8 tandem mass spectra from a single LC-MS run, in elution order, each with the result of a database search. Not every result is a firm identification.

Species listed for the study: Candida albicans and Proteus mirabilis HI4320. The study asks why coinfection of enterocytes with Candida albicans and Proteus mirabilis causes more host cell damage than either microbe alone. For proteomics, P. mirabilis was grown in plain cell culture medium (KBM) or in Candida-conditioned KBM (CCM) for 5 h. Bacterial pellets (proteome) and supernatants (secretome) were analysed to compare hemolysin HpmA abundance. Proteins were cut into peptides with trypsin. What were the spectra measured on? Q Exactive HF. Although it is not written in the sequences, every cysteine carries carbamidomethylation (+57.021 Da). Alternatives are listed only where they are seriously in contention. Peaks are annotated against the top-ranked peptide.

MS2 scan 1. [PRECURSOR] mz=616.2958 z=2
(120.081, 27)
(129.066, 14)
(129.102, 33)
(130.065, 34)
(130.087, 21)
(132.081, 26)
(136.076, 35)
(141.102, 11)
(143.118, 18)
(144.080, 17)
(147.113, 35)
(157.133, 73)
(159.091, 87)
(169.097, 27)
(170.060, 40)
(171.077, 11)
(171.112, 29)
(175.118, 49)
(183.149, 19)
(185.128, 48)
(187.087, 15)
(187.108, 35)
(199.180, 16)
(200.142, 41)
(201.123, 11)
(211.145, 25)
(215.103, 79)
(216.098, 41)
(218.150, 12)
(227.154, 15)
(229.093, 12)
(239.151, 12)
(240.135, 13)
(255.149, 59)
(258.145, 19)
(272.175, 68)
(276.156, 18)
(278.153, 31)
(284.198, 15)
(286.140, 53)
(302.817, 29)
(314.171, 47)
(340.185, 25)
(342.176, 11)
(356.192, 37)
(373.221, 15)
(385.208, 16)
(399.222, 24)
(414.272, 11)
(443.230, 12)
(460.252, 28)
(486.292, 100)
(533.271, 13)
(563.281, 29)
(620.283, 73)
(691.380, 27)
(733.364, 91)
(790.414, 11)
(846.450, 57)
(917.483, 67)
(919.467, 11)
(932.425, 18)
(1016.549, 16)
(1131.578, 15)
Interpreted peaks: {"y4": 486.292, "imm. W": 159.091, "a2": 272.175, "y1": 147.113, "y1-H2O": 129.102, "y1-NH3": 130.087, "y2-H2O": 258.145, "y8": 932.425, "y2": 276.156}
Rank 1: WLDESDPLEK - high, 90%
Chemical formula: C55H82N12O20 | Bond coverage: 4 of 9 | Residues the ladder does not order: W1-L2, D3-D6, P7-L8
Further peaks fit a co-eluting peptide: VDVALLCSPTR (2+), giving y1 175.118, b2 215.103, b3 314.171, y3 373.221, b4 385.208, y4 460.252, y5 620.283, y6 733.364, y7 846.450, y8 917.483, y9 1016.549, y10 1131.578

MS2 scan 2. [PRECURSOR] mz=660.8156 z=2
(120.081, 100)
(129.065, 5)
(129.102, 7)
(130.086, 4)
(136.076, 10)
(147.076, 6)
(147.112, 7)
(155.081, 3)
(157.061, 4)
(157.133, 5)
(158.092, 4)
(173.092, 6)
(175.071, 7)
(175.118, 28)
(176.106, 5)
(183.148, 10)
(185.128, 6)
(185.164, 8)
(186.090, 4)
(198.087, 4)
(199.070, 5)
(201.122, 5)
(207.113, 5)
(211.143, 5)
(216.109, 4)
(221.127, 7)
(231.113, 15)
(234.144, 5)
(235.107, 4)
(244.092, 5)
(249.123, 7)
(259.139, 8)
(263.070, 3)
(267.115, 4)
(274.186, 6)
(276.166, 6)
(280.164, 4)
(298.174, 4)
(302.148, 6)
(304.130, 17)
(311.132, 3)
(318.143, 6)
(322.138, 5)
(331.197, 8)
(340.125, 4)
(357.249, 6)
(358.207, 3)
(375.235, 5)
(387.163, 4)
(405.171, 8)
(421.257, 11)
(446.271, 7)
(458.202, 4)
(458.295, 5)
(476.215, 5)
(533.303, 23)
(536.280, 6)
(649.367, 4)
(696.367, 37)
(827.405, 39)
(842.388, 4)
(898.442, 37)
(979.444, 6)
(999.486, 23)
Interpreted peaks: {"imm. F": 120.081, "y7": 827.405, "y6": 696.367, "y8": 898.442, "y1": 175.118, "y5": 533.303, "y9": 999.486, "b3-H2O": 304.130, "int. FT-H2O": 231.113, "imm. Y": 136.076, "y2-NH3": 259.139, "int. FT-CO": 221.127, "y4": 446.271, "int. FT": 249.123, "b2": 175.071, "a2": 147.076, "int. TA": 173.092, "y2": 276.166, "b3": 322.138, "y3": 375.235, "int. SF-CO": 207.113, "b5-H2O": 476.215, "int. VT": 201.122, "y1-NH3": 158.092, "b2-H2O": 157.061, "int. SF": 235.107, "y3-NH3": 358.207, "int. TA-H2O": 155.081}
Rank 1: SSFTAMYSAVTR - very high, 99%
Chemical formula: C57H89N15O19S | Bond coverage: 10 of 11 | Residues the ladder does not order: none

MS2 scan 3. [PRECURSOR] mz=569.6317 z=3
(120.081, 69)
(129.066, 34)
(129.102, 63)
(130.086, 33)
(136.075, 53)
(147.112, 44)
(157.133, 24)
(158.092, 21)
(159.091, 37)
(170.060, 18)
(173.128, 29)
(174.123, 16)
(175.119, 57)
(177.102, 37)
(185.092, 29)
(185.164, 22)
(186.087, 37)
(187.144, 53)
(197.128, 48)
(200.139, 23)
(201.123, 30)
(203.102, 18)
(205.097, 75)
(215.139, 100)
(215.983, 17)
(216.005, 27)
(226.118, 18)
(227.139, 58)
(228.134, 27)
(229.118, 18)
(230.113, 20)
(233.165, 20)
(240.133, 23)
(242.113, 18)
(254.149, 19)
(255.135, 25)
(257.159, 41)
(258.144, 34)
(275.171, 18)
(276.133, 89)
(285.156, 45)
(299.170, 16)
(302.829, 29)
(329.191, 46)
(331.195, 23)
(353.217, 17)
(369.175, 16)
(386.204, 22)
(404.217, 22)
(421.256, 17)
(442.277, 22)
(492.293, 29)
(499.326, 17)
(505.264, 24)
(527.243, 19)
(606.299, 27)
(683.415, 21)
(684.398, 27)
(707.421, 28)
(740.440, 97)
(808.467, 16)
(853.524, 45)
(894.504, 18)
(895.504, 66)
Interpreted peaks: {"y1-H2O": 129.102, "y1": 147.112, "y2-H2O": 257.159, "y2-NH3": 258.144, "y1-NH3": 130.086, "y5": 606.299, "y4": 505.264, "y3-H2O": 386.204, "y3": 404.217, "b3-H2O": 242.113, "y2": 275.171}
Rank 1: GTTQSLDLATLTTEQK - high, 90%
Chemical formula: C71H123N19O29 | Bond coverage: 5 of 15 | Residues the ladder does not order: G1-L11

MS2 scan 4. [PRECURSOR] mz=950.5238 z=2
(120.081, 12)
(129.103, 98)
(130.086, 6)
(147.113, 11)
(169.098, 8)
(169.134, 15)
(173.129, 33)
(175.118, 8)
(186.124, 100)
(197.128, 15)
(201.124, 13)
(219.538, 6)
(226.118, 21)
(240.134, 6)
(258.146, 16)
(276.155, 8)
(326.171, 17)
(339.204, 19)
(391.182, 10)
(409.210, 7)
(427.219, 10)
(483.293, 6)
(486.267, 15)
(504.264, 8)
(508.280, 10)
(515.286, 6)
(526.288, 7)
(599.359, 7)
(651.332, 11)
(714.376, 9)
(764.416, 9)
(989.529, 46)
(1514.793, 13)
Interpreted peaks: {"y1-H2O": 129.103, "y8": 989.529, "a2": 173.129, "int. PQI": 339.204, "int. PVE": 326.171, "b3": 258.146, "y8-H2O++": 486.267, "b2": 201.124, "y13": 1514.793, "imm. F": 120.081, "y1": 147.113, "y5": 651.332, "int. PVET": 427.219, "y3": 391.182, "y6": 764.416, "int. PQIFID": 714.376, "y4": 504.264, "y2": 276.155, "int. PVETV": 526.288, "b5": 483.293, "y1-NH3": 130.086, "b3-H2O": 240.134}
Rank 1: TVGKPVETVPQIFIDEK - very high, 99%
Chemical formula: C87H142N20O27 | Bond coverage: 11 of 16 | Residues the ladder does not order: T1-V2, V6-V9, P10-Q11

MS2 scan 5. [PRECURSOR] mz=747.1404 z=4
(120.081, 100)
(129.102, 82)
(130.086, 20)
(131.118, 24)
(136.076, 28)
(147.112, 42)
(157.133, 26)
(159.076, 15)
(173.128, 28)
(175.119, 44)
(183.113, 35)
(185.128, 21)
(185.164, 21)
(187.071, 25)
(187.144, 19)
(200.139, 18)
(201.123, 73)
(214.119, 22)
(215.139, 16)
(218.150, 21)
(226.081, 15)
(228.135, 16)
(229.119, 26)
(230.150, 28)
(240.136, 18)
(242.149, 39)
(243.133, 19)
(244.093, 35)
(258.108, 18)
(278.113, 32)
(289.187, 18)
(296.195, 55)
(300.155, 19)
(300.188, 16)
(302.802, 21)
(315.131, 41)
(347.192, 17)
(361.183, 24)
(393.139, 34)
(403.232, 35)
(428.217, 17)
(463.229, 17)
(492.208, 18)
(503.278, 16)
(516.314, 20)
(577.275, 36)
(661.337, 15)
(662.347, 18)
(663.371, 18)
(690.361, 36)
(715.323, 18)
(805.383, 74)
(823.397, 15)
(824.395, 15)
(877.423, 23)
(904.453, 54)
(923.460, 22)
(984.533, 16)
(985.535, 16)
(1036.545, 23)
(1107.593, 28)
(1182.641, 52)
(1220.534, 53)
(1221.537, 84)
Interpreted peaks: {"imm. F": 120.081, "y1-H2O": 129.102, "y11": 1182.641, "y1": 147.112, "b2": 242.149, "y1-NH3": 130.086, "b7": 715.323, "y3": 347.192, "y9 isotope": 985.535, "y9": 984.533}
Rank 1: LQESAGEFATINEALTKPTPENIALAEK - low, 60%; alternatively another sequence or form - low, 40%

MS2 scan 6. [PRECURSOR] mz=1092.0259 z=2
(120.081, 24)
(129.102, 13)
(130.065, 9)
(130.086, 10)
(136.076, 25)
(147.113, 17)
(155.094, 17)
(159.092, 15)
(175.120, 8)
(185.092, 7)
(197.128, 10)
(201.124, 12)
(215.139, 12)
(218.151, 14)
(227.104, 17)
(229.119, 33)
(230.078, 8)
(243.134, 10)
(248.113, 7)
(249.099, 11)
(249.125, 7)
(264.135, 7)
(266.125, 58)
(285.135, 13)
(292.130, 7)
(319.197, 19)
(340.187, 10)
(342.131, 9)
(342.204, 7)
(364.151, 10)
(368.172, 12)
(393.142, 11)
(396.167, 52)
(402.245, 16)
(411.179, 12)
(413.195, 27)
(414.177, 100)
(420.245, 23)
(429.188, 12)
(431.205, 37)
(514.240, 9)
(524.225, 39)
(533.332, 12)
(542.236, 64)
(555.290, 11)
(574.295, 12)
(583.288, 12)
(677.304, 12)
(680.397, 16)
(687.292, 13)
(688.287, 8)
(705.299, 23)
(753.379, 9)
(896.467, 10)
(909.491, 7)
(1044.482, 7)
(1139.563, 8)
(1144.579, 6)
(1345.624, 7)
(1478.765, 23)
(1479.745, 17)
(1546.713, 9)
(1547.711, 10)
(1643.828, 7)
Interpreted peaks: {"b3": 414.177, "b4": 542.236, "int. HQ": 266.125, "b3-H2O": 396.167, "b4-H2O": 524.225, "int. FHQ": 413.195, "imm. Y": 136.076, "imm. F": 120.081, "y13": 1478.765, "b5": 705.299, "y4": 420.245, "y3": 319.197, "y1": 147.113, "int. PE": 227.104, "y6": 680.397, "imm. W": 159.092, "y2": 218.151, "b5-H2O": 687.292, "int. FH": 285.135, "y1-H2O": 129.102, "int. LT": 215.139, "int. PEIGW": 583.288, "y2-NH3": 201.124, "y5": 533.332, "int. HQY": 429.188, "a5": 677.304, "int. EI": 243.134, "int. LT-H2O": 197.128, "int. SEF": 364.151, "int. PEI": 340.187, "y8": 896.467, "y1-NH3": 130.086, "a4": 514.240, "y10": 1139.563, "b8": 1044.482, "a2": 249.125, "int. QY-CO": 264.135, "int. QY": 292.130}
Rank 1: EFHQYPEIGWSEFLTTAK - very high, 99%
Chemical formula: C103H143N23O30 | Bond coverage: 11 of 17 | Residues the ladder does not order: E1-H3, P6-I8, G9-W10, S11-E12

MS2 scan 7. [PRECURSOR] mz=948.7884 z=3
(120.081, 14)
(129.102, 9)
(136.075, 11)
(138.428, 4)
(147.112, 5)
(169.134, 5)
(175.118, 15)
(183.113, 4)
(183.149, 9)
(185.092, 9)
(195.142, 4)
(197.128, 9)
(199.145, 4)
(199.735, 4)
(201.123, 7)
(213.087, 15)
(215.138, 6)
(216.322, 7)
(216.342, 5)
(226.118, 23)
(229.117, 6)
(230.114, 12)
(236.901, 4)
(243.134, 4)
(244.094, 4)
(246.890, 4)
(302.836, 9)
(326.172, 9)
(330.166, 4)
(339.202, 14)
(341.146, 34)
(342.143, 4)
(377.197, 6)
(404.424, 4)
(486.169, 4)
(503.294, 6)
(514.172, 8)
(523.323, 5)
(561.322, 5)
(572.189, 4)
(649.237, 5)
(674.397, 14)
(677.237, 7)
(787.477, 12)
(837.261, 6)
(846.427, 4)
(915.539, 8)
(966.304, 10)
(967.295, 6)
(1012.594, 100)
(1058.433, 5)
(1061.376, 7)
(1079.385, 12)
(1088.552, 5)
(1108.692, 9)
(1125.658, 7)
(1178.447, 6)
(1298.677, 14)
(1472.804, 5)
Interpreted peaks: {"y9": 1012.594, "int. PDQ": 341.146, "int. PQ": 226.118, "y1": 175.118, "int. PD": 213.087, "int. QIP": 339.202, "y6": 674.397, "y7": 787.477, "b8": 1079.385, "imm. Y": 136.075, "b7": 966.304, "int. PD-CO": 185.092, "b4": 514.172, "y8": 915.539, "b8-H2O": 1061.376, "b5": 677.237, "y3": 377.197, "int. EL-CO": 215.138, "b6": 837.261, "b9": 1178.447, "a5": 649.237, "y5": 561.322, "int. PQILA": 523.323, "int. EL": 243.134, "int. DQ": 244.094}
Rank 1: ECSHYCELVSNPDQIPQILAIAMR - very high, 99%
Chemical formula: C121H194N34O39S3 | Bond coverage: 13 of 23 | Residues the ladder does not order: E1-H4, S10-I15, A20-I21, A22-M23

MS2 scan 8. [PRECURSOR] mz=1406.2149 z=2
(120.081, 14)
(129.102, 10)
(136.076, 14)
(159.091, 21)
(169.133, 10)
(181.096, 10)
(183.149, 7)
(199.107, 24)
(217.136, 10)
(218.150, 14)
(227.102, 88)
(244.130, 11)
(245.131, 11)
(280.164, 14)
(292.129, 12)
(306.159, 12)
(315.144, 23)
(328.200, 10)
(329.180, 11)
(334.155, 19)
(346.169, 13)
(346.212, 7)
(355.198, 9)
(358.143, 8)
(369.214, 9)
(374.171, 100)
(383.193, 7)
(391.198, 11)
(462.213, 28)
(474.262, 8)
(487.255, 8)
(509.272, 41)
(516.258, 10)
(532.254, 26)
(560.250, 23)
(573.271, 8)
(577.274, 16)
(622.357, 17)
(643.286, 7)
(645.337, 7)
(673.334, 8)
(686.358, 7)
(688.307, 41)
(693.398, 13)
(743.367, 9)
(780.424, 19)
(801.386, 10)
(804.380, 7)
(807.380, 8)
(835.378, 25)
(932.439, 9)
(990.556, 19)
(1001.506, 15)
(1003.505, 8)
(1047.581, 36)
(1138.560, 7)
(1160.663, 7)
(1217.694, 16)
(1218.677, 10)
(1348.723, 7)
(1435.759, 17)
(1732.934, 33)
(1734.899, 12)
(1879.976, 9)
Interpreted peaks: {"int. PEF": 374.171, "y4": 509.272, "int. PEFWQ": 688.307, "y10": 1047.581, "y17": 1732.934, "int. FWQ": 462.213, "int. PEFWQF": 835.378, "int. PEFW": 560.250, "imm. W": 159.091, "y7": 780.424, "y9": 990.556, "y14": 1435.759, "y5": 622.357, "y12": 1217.694, "imm. F": 120.081, "imm. Y": 136.076, "y2": 218.150, "y6": 693.398, "b2": 245.131, "y3-NH3": 329.180, "y1-H2O": 129.102, "y3-H2O": 328.200, "a2": 217.136, "int. PLSA": 369.214, "b7": 932.439, "int. GPLS": 355.198, "y18": 1879.976, "int. MPE": 358.143, "int. PTVSMG": 573.271, "b6": 804.380, "y13": 1348.723, "y11": 1160.663, "y3": 346.212}
Rank 1: LMPEFWQFPTVSMGLGPLSAIYQAK - very high, 98%
Chemical formula: C133H199N29O34S2 | Bond coverage: 16 of 24 | Residues the ladder does not order: L1-M2, P3-W6, P9-V11, P17-L18, A24-K25